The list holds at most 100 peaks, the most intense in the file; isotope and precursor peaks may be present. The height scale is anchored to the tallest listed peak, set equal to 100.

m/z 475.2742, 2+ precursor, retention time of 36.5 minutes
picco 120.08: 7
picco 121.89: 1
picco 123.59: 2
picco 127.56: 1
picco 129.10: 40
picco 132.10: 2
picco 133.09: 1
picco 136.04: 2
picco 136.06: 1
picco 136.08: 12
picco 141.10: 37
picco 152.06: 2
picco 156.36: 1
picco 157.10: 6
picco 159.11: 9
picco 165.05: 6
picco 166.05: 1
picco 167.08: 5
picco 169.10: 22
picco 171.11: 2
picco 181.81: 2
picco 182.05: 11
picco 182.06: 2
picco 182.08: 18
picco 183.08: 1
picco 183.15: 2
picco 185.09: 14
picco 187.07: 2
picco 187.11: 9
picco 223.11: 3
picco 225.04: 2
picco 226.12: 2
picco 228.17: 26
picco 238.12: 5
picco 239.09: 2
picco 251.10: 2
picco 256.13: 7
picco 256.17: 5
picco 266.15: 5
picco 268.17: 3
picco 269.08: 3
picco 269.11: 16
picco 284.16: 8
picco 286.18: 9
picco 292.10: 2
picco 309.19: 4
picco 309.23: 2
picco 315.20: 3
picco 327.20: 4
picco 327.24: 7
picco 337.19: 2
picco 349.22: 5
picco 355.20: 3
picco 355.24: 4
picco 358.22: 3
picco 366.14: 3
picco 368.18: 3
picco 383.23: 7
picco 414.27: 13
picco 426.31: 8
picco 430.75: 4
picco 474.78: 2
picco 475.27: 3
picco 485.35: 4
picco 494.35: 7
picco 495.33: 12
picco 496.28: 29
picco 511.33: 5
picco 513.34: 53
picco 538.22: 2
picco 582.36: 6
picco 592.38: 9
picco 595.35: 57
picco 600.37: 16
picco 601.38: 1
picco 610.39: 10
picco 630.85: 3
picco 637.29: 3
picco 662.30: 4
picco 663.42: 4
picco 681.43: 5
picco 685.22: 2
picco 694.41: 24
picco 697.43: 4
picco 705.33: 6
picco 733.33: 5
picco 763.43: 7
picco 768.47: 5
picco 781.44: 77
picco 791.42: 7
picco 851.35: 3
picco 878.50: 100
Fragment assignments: 136.08 [imm Y], 141.10 [a2+], 157.10 [internal PS-CO], 159.11 [internal SV-CO], 167.08 [internal PS-H2O], 169.10 [b2+], 182.08 [y1+], 183.08 [y1+ iso1], 185.09 [internal PS], 187.11 [internal SV], 228.17 [internal VK], 238.12 [b3-H2O+], 251.10 [y2-H2O+], 256.13 [b3+], 266.15 [internal PSV-H2O], 268.17 [internal SVV-H2O], 269.11 [y2+], 284.16 [internal PSV], 286.18 [internal SVV], 315.20 [internal KVS], 327.20 [a4+], 327.24 [internal VVK], 337.19 [b4-H2O+], 355.20 [b4+], 368.18 [y3+], 383.23 [internal PSVV], 414.27 [internal SVVK], 426.31 [internal VVKV], 430.75 [y8-H2O++], 475.27 [prec++], 496.28 [y4+], 511.33 [internal PSVVK], 582.36 [b6+], 595.35 [y5+], 610.39 [internal PSVVKV], 663.42 [b7-H2O+], 681.43 [b7+], 694.41 [y6+], 763.43 [y7-H2O+], 768.47 [b8+], 781.44 [y7+], 878.50 [y8+]
What it could be:
* APSVVKVSY, very strong
Modified residues: none; Chemical formula: C44H72N10O13; Calculated monoisotopic mass: 948.5280 Da; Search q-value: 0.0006; Protein match: SWI/SNF-related matrix-associated actin-dependent regulator of chromatin subfamily A member 4 (SMARCA4, P51532); Neutral mass: 948.534 Da; Residues the ladder does not order: none

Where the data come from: The sample was obtained from Homo sapiens. The sample: strain: C1R.B*35:01; material: B-lymphoblastoid cells; genotype: transfected with HLA-B*35:01; treatment: uninfected; extract: HLA class I peptides immunopurified with W6/32 antibody; fraction: pool 3. The analysis was done without digesting the sample with a protease. Data were collected on Q Exactive.